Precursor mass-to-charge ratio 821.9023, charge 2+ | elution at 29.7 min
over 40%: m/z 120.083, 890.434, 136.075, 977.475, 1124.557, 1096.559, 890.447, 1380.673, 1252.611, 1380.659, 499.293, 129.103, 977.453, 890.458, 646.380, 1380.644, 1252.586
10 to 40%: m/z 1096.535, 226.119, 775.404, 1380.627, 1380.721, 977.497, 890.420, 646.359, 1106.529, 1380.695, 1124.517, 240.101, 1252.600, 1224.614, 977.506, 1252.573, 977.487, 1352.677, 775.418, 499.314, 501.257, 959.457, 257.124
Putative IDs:
1. RQTLFEDSFQQIM [99%]
Modifications: none
Chemical formula: C72H111N19O23S
Cleavages seen: 8 of 12
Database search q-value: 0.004
Measured neutral mass: 1641.790 Da
Assignments: {"120.083": "imm(F)", "890.434": "b7", "977.475": "b8", "1124.557": "b9", "1380.659": "b11", "499.293": "b4", "1096.535": "a9", "775.404": "b6", "646.359": "b5", "1106.529": "b9-H2O", "1252.600": "b10", "1224.614": "a10", "1352.677": "a11", "501.257": "y4-H2O", "959.457": "b8-H2O"}

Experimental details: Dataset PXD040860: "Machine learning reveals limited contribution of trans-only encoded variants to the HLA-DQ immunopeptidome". Sample species: Homo sapiens. The sample: run type: fraction series; strain: IHW09004; material: HLA-homozygous B lymphoblastoid cells; medium: RPMI with 15% fetal bovine serum and sodium pyruvate; extract: HLA-DQ-bound peptides (SPVL3 antibody affinity eluate); fraction: RP-HPLC fraction 25. Prep note: protease digestion skipped. The peptides were measured on TripleTOF 5600.